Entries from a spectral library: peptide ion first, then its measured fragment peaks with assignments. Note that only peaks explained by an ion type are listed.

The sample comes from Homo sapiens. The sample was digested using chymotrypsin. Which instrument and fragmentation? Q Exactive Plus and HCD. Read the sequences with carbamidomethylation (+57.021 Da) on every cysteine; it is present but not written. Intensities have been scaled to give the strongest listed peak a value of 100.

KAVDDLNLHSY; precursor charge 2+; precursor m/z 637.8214
110.0715:100 "Imm-H"
136.0757:15 "Imm-Y"
182.0811:18 "y1"
183.1126:12 "b2-17"
187.1078:15 "internal VD-28"
200.1395:14 "b2"
215.1028:14 "internal VD"
225.0985:9 "internal HS"
269.1132:14 "y2"
281.1956:7 "b3-18"
299.2075:10 "b3"
388.1616:17 "y3-18"
406.1719:38 "y3"
414.2342:11 "b4"
503.7683:20 "b9^2+"
529.2624:7 "b5"
538.2803:8 "b10-18^2+"
538.7723:7 "b10-17^2+"
547.2852:21 "b10^2+"
628.8205:23 "prec-18^2+"
756.3856:13 "b7"
841.4816:7 "a8"
852.4490:9 "b8-17"
861.4100:9 "y7"
869.4719:46 "b8"
976.4384:16 "y8"
1075.5052:18 "y9"
1146.5446:18 "y10"
Conf.: near certain

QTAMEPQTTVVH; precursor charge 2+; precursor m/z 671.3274
101.0712:9 "a1"
104.0532:11 "Imm-M"
110.0714:20 "Imm-H"
156.0766:71 "y1"
175.0898:5 "internal AM-28"
202.1184:13 "a2"
203.0843:8 "internal AM"
212.1027:21 "b2-18"
213.0870:8 "b2-17"
226.1182:14 "internal PQ"
230.1131:31 "b2"
255.1447:29 "y2"
261.0901:20 "internal ME"
283.1397:17 "b3-18"
284.1228:14 "b3-17"
301.1504:17 "b3"
309.1560:6 "internal PQT-18"
327.1654:13 "internal PQT"
332.1265:5 "internal AME"
354.2139:10 "y3"
391.2132:28 "y7^2+"
414.1784:7 "b4-18"
415.1635:14 "b4-17"
428.2155:6 "internal PQTT"
455.2600:10 "y4"
527.2816:18 "internal PQTTV"
543.2223:23 "b5-18"
556.3079:14 "y5"
626.3503:20 "internal PQTTVV"
662.3189:38 "prec-18^2+"
684.3703:5 "y6"
763.4086:7 "y7-18"
781.4185:100 "y7"
892.4507:13 "y8-18"
910.4619:12 "y8"
970.4334:6 "b9-18"
1041.5048:13 "y9"
1069.4921:12 "b10-18"
1112.5365:20 "y10"
1168.5649:14 "b11-18"
Conf.: near certain